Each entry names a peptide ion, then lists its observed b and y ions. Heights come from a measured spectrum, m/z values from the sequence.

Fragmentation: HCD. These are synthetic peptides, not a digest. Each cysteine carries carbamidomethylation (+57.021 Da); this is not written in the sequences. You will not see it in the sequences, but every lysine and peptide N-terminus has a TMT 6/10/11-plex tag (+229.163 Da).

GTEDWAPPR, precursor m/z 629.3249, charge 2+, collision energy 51
[175.119, 30] y1
[272.172, 11] y2
[287.192, 9] b1
[369.224, 20] y3
[388.239, 9] b2
[440.262, 6] y4
[517.282, 16] b3
[626.341, 14] y5
[632.309, 100] b4
[741.368, 1] y6
[818.388, 6] b5
[889.425, 2] b6

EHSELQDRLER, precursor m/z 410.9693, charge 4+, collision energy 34
[175.119, 52] y1
[209.126, 1] y3^2
[248.639, 58] b2^2
[287.177, 44] y4^2
[292.156, 21] b3^2
[304.162, 12] y2
[344.690, 8] y5^2
[356.677, 17] b4^2
[359.213, 100] b1
[408.720, 24] y6^2
[408.877, 3] b8^3
[413.219, 6] b5^2
[417.246, 16] y3
[428.221, 8] y10^3
[465.262, 74] y7^2
[477.248, 2] b6^2
[489.586, 5] b10^3
[496.272, 32] b2
[529.783, 38] y8^2
[534.762, 5] b7^2
[573.299, 72] y9^2
[583.304, 4] b3
[641.829, 2] y10^2
[712.346, 4] b4
[825.430, 1] b5

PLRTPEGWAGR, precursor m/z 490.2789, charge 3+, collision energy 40
[175.119, 61] y1
[232.140, 14] y2
[298.708, 33] b3^2
[303.178, 26] y3
[327.223, 10] b1
[349.232, 5] b4^2
[386.690, 10] y7^2
[440.307, 42] b2
[462.279, 15] b6^2
[489.257, 17] y4
[490.790, 28] b7^2
[515.265, 3] y9^2
[546.278, 100] y5
[571.807, 4] y10^2
[583.830, 21] b8^2
[596.408, 1] b3
[619.348, 9] b9^2
[647.859, 27] b10^2
[675.321, 38] y6
[772.374, 86] y7
[873.421, 26] y8
[923.551, 3] b6
[980.573, 12] b7
[1166.652, 2] b8

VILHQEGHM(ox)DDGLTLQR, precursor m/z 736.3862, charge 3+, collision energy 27
[175.119, 50] y1
[329.239, 33] b1
[346.736, 17] b4^2
[410.766, 50] b5^2
[475.287, 50] b6^2
[503.798, 33] b7^2
[555.407, 33] b3
[572.327, 100] b8^2
[601.285, 33] y10^2
[629.796, 50] y11^2
[645.845, 33] b9^2
[687.415, 67] y6
[692.466, 50] b4
[694.317, 17] y12^2
[703.358, 50] b10^2
[758.346, 17] y13^2
[760.872, 67] b11^2
[802.442, 33] y7
[820.524, 17] b5
[917.469, 50] y8
[949.567, 17] b6
[1006.588, 17] b7
[1064.504, 17] y9

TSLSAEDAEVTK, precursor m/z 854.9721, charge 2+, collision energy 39
[331.218, 57] b1
[376.276, 91] y1
[418.250, 98] b2
[477.323, 100] y2
[531.334, 63] b3
[576.392, 61] y3
[618.366, 72] b4
[689.403, 35] b5
[705.434, 20] y4
[776.472, 80] y5
[818.446, 33] b6
[891.498, 24] y6
[933.473, 89] b7
[1004.510, 26] b8
[1020.541, 13] y7
[1091.578, 13] y8
[1133.552, 41] b9
[1178.610, 20] y9
[1232.621, 11] b10
[1291.694, 7] y10
[1378.726, 11] y11

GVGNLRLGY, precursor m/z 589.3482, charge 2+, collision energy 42
[182.081, 16] y1
[239.103, 13] y2
[287.192, 15] b1
[352.187, 3] y3
[386.260, 20] b2
[413.758, 23] b6^2
[443.282, 18] b3
[498.811, 3] b8^2
[557.324, 100] b4
[621.372, 7] y5
[670.409, 31] b5
[735.415, 3] y6
[792.436, 18] y7
[891.505, 6] y8

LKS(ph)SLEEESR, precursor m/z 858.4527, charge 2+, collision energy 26
[175.119, 28] y1
[262.151, 100] y2
[343.254, 17] b1
[391.194, 31] y3
[520.236, 38] y4
[649.279, 10] y5
[700.512, 23] b2
[727.881, 3] b8^2
[762.363, 13] y6
[771.397, 8] b9^2
[1016.393, 4] y8
[1067.627, 4] b5
[1196.669, 5] b6
[1454.754, 4] b8

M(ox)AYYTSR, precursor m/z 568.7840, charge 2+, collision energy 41
[175.119, 100] y1
[262.151, 27] y2
[363.199, 7] y3
[377.206, 5] b1
[448.243, 6] b2
[526.262, 13] y4
[611.306, 13] b3
[689.325, 15] y5
[760.362, 51] y6

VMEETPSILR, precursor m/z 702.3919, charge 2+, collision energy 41
[175.119, 100] y1
[288.203, 10] y2
[329.239, 55] b1
[401.287, 6] y3
[460.279, 25] b2
[585.372, 37] y5
[589.322, 36] b3
[686.420, 34] y6
[718.364, 56] b4
[815.462, 14] y7
[819.412, 58] b5
[944.505, 13] y8
[1003.497, 27] b7
[1075.545, 41] y9
[1116.581, 5] b8
[1229.665, 13] b9

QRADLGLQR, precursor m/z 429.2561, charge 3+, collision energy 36
[175.119, 100] y1
[257.669, 6] b2^2
[303.178, 8] y2
[350.701, 42] b4^2
[351.201, 11] y6^2
[358.229, 15] b1
[416.262, 5] y3
[435.753, 35] b6^2
[473.283, 35] y4
[492.295, 13] b7^2
[556.325, 9] b8^2
[586.367, 37] y5
[700.394, 5] b4
[701.394, 12] y6
[772.431, 11] y7
[870.500, 12] b6